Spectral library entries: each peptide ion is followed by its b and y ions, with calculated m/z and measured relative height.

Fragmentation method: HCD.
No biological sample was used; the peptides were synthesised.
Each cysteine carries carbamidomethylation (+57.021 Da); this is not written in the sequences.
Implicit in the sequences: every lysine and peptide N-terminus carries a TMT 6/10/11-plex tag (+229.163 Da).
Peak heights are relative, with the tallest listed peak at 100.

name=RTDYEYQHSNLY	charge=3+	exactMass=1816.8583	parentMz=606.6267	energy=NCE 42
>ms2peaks
182.08,5[y1] 193.64,1[b1^2] 295.17,2[y2] 301.68,53[b3^2] 383.21,5[b4^2]
386.27,3[b1] 447.73,54[b5^2] 529.26,44[b6^2] 593.29,100[b7^2] 602.35,12[b3]
661.82,3[b8^2] 705.34,1[b9^2] 765.41,3[b4] 894.45,20[b5] 1057.52,16[b6]
1185.57,8[b7]

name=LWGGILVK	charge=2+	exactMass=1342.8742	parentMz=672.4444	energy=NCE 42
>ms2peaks
343.25,47[b1] 376.28,100[y1] 475.34,23[y2] 529.33,8[b2] 586.36,8[b3]
588.43,24[y3] 643.38,23[b4] 756.46,18[b5] 758.53,5[y5] 815.56,17[y6]
869.54,17[b6] 1001.63,12[y7]

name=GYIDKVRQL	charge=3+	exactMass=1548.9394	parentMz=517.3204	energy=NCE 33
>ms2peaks
132.10,4[y1] 260.16,5[y2] 287.19,3[b1] 416.26,4[y3] 436.80,100[y5^2]
450.26,13[b2] 494.31,6[y6^2] 515.33,2[y4] 518.32,54[b5^2] 550.85,4[y7^2]
563.34,6[b3] 567.85,33[b6^2] 632.38,5[y8^2] 645.90,6[b7^2] 678.37,49[b4]

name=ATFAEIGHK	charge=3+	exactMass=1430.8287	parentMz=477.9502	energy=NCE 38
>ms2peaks
257.17,42[y2^2] 285.68,22[y3^2] 301.21,12[b1] 342.22,4[y4^2] 376.28,100[y1]
402.26,22[b2] 513.33,20[y2] 549.32,44[b3] 570.36,50[y3] 620.36,49[b4]
683.44,9[y4] 749.40,59[b5] 812.48,2[y5] 862.49,4[b6] 919.51,7[b7]

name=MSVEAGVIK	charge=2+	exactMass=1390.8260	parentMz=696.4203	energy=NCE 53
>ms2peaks
361.21,91[b1] 376.28,40[y1] 448.24,100[b2] 489.36,12[y2] 547.31,28[b3]
588.43,2[y3] 645.45,3[y4] 676.35,46[b4] 716.49,3[y5] 747.39,17[b5]
804.41,17[b6]

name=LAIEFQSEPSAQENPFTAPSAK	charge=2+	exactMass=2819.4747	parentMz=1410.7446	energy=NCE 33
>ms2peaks
343.25,11[b1] 376.28,18[y1] 414.29,18[b2] 447.31,7[y2] 527.38,18[b3]
534.34,2[y3] 631.40,100[y4] 656.42,26[b4] 702.43,29[y5] 803.49,28[b5]
837.44,1[y14^2] 931.55,16[b6] 950.55,2[y7] 1018.58,9[b7] 1047.60,24[y8]
1147.62,31[b8] 1161.65,7[y9] 1244.67,1[b9] 1290.69,3[y10] 1331.70,2[b10]
1402.74,16[b11] 1418.75,2[y11] 1489.78,1[y12] 1530.80,1[b12] 1659.84,2[b13]
1673.87,6[y14] 1773.89,2[b14]